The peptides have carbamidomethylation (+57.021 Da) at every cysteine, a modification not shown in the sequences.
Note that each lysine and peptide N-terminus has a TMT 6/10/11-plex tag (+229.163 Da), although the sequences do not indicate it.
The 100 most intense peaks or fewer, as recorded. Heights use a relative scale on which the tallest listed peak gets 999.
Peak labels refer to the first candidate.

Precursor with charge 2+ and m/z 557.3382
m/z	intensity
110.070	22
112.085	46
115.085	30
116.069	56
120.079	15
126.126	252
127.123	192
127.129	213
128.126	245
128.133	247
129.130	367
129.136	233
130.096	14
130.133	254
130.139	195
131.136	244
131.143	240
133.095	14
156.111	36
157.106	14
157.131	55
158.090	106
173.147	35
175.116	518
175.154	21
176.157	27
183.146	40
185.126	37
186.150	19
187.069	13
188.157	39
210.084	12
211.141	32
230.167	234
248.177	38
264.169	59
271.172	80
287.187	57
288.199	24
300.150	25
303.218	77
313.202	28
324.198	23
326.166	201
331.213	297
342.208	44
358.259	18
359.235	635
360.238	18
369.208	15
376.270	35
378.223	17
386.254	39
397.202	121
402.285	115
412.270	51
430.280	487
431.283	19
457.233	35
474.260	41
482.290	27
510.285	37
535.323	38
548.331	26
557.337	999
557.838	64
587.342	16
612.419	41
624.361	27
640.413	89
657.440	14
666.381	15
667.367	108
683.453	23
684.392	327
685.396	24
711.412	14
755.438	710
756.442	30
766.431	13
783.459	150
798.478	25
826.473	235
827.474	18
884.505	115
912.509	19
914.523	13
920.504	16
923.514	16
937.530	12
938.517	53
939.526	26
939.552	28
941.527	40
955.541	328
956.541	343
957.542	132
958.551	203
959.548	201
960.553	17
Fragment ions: 175.12 y1 +R | 288.20 y2 +L | 359.24 y3 +A | 474.26 y4 +D | 587.34 y5 +L | 684.39 y6 +P | 783.46 y7 +V | 331.21 b1 +T | 430.28 b2 +V | 640.41 b4 +PL | 755.44 b5 +D | 826.47 b6 +A | 939.55 b7 +L | 157.11 y1-18 | 158.09 y1-17 | 271.17 y2-17 | 342.21 y3-17 | 457.23 y4-17 | 666.38 y6-18 | 667.37 y6-17 | 766.43 y7-17 | 412.27 b2-18 | 303.22 a1 | 402.29 a2 | 612.42 a4 | 798.48 a6 | 548.33 prec-18^2 | 557.34 prec^2 | 157.13 internal-AL-28 | 183.15 internal-PL-28 | 185.13 internal-AL | 187.07 internal-DA | 211.14 internal-PL | 300.15 internal-LDA | 326.17 internal-PLD | 397.20 internal-PLDA | 510.29 internal-PLDAL | 112.09 imm(R-17) | 230.17 intact tag | 126.13 reporter ion | 127.12 reporter ion | 127.13 reporter ion | 128.13 reporter ion | 128.13 reporter ion | 129.13 reporter ion | 129.14 reporter ion | 130.13 reporter ion | 130.14 reporter ion | 131.14 reporter ion | 131.14 reporter ion | 360.24 y3 isotope | 431.28 b2 isotope | 557.84 prec^2 isotope | 685.40 y6 isotope | 756.44 b5 isotope | 827.47 b6 isotope
Assignment: TVPLDALR (0.99)
Chemical formula: C47[13C]4H89N12[15N]O14
Precursor mass error: -12.4 ppm
Stretches of unproven order: none

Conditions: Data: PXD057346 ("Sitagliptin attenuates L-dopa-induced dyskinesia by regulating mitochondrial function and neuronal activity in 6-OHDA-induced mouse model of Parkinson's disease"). The sample analysed here came from Mus musculus. Sample conditions: run type: fraction series; material: striatum; mixed conditions: vehicle + L-dopa and sitagliptin + L-dopa; fraction: fraction 01. Proteolysis was carried out with trypsin. Acquired on Orbitrap Exploris 240 with HCD.